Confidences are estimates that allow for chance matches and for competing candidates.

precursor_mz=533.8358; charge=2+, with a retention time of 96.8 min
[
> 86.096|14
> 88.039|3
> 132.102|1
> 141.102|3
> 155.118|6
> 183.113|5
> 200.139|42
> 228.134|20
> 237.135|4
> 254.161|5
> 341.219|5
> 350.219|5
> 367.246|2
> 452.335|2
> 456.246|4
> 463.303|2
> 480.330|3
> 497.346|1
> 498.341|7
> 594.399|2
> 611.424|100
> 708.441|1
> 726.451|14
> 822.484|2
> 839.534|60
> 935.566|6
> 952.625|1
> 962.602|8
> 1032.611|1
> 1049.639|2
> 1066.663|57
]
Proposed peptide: NILDPRLLL (confidence 80%); else NILDPRLLI (confidence 20%)
The I/L forms fit the peaks equally well.
Assignments, assuming the first:
y1+: 132.102
y5+: 611.424
y6+: 726.451
y7+: 839.534
y8+: 952.625
b2+: 228.134
b3+: 341.219
b4+: 456.246
b7+: 822.484
b8+: 935.566
y4-NH3+: 497.346
y5-NH3+: 594.399
y6-H2O+: 708.441
a2+: 200.139
precursor+: 1066.663
int PR: 254.161
int PRL: 367.246
int PRLL: 480.330
imm. L/I: 86.096
imm. D: 88.039

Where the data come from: The sample derives from Homo sapiens. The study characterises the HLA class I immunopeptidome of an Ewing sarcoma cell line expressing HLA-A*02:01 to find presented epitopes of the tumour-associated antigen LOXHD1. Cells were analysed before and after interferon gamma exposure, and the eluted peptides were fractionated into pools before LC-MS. Experimental condition: run type: fraction series; strain: SK-N-MC expressing HLA-A*02:01; material: cells; health: Ewing sarcoma; treatment: untreated; extract: HLA class I peptides (bb7.2 immunoprecipitation); fraction: 8. The workflow contained no protease digestion step. Instrument | Orbitrap Fusion.